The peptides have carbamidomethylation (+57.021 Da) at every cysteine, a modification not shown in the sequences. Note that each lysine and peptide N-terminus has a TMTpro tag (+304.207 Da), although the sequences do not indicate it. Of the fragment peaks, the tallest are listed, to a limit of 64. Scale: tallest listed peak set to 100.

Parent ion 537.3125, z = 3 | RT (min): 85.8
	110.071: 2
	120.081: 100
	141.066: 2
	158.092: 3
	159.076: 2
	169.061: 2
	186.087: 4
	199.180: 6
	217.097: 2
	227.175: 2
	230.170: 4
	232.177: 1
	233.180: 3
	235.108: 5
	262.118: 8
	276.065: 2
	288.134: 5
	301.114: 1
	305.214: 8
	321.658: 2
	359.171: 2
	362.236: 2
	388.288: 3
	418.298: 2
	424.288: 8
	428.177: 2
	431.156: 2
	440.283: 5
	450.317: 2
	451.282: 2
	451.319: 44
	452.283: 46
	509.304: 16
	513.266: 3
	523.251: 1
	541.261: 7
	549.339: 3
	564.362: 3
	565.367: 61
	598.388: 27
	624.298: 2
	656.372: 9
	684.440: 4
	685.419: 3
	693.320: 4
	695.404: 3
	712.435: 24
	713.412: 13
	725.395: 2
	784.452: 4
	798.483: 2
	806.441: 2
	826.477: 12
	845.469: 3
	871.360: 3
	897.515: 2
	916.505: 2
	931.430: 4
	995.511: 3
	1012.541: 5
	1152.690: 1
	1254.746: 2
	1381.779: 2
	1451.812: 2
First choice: FIFNADFK [firm, 99%]
Modified residues: only the fixed ones
Formula: C66[13C]14H118N12[15N]4O18
Calculated monoisotopic mass: 1608.9161 Da
Precursor error: -0.3 ppm
Bond coverage: 7 of 7
From protein: Cullin-4A (Cul4a, B2RYJ3)
Location: 654-661
Taxon: Rattus norvegicus
Stretches of unproven order: none
Annotated peaks: [(120.08, "imm. F"), (158.09, "int(NA-CO)"), (186.09, "int(NA)"), (262.12, "int(FN)"), (301.11, "int(NAD)"), (305.21, "intact tag"), (424.29, "a1"), (451.32, "y1"), (452.28, "b1"), (565.37, "b2"), (598.39, "y2"), (684.44, "a3"), (695.40, "y3-H2O"), (712.44, "b3"), (713.41, "y3"), (784.45, "y4"), (798.48, "a4"), (826.48, "b4"), (897.52, "b5"), (995.51, "b6-NH3"), (1012.54, "b6")]

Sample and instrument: In terms of species, the sample is from Rattus norvegicus. Sample conditions: material: hippocampus; time: aged (70 weeks old at start); tmt mix: ethanol gavage and water gavage rats; fraction: 20. Digestion was done with trypsin. Data were collected on Q Exactive HF.